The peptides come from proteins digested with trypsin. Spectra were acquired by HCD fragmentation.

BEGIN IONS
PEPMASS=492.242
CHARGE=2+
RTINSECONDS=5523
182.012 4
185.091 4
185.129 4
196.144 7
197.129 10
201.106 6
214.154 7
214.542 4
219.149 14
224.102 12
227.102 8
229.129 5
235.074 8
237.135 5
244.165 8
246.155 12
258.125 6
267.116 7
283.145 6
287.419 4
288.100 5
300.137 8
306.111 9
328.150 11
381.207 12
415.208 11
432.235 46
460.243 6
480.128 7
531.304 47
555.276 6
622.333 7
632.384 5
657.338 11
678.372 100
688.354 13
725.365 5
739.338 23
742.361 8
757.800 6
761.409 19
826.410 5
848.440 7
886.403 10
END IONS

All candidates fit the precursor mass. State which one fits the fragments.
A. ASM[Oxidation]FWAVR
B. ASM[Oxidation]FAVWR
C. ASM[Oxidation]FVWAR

C, that is, ASM[Oxidation]FVWAR. Matching b and y ions: 3 for A, 3 for B and 5 for C.

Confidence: near certain, 99%
Peak annotations: {"y(2)-NH3": 229.129, "internal SM[Oxidation]": 235.074, "y(2)": 246.155, "internal WA": 258.125, "b(3)-H2O": 288.100, "b(3)": 306.111, "y(3)-NH3": 415.208, "y(3)": 432.235, "precursor-CH4SO^2": 460.243, "y(4)": 531.304, "y(5)": 678.372, "y(6)-CH4SO": 761.409, "y(7)-CH4SO": 848.440}